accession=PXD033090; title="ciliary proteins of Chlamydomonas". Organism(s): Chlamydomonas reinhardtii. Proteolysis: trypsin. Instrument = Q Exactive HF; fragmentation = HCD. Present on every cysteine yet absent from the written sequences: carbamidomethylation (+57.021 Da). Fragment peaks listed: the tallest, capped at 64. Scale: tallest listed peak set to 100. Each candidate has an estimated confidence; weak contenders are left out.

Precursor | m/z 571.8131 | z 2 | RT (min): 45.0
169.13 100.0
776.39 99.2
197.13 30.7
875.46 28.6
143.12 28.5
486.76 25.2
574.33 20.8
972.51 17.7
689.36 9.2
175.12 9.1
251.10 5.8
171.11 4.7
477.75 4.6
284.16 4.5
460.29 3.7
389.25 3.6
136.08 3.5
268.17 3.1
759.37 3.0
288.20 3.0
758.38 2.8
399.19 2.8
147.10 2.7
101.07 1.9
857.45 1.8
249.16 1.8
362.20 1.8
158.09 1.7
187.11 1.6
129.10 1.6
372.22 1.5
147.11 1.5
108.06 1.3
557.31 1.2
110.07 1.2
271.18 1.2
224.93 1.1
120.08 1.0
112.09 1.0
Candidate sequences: {"GIPVSDNATLR": "99%"}
Mods: none | Theoretical neutral mass: 1141.6091 Da | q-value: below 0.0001 | Protein match: AAA+ ATPase domain-containing protein (CHLRE_14g627576v5, A0A2K3CYE9) | Position in protein: 3079-3089 | Measured neutral mass: 1141.612 Da | Order taken from the database: G1-I2
Fragment annotation:
* 112.09 = Imm-R-NH3
* 143.12 = a2
* 158.09 = y1-NH3
* 169.13 = int. PV-CO
* 171.11 = b2
* 175.12 = y1
* 187.11 = int. VS
* 197.13 = int. PV
* 268.17 = b3
* 271.18 = y2-NH3
* 284.16 = int. PVS
* 288.20 = y2
* 372.22 = y3-NH3
* 389.25 = y3
* 399.19 = int. PVSD
* 460.29 = y4
* 477.75 = y9-H2O 2+
* 486.76 = y9 2+
* 574.33 = y5
* 689.36 = y6
* 758.38 = y7-H2O
* 776.39 = y7
* 857.45 = y8-H2O
* 875.46 = y8
* 972.51 = y9